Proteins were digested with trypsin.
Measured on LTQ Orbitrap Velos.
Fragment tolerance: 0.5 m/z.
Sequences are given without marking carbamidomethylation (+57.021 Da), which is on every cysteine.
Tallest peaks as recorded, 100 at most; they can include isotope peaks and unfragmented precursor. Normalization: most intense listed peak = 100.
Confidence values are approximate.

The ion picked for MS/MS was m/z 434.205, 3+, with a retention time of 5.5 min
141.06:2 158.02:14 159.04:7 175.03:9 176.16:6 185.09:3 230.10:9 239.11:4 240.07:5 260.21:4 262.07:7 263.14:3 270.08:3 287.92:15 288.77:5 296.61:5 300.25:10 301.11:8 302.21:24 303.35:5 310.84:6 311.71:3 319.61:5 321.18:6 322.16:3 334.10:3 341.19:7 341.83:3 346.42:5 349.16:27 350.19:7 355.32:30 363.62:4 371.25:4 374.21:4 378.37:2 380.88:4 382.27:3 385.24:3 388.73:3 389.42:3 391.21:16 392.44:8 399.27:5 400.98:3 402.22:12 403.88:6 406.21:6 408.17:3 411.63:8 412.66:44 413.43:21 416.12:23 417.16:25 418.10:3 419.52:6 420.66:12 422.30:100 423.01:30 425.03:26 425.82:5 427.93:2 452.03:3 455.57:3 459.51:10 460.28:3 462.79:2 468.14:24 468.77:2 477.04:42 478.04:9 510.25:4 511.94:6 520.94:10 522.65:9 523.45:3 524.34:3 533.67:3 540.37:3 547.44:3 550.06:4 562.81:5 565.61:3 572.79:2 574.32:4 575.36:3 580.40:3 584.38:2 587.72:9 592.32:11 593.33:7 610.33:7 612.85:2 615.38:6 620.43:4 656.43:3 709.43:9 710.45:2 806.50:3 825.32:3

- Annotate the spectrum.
  y1 or y3++ at 175.03; y3 at 349.16; y3 iso1 at 350.19; b7++ at 355.32; b8++ at 412.66; b5 at 422.30; b9++ at 477.04; y5-H2O at 574.32; y5 at 592.32; b7 at 709.43; b7 iso1 at 710.45

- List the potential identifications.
  VAHGGTWDQSSR
Conf.: secure

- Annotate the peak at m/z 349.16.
  At m/z 349.16: y3, corresponding to the last 3 residues (SSR), charge 1+.

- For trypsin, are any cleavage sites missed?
  There are none.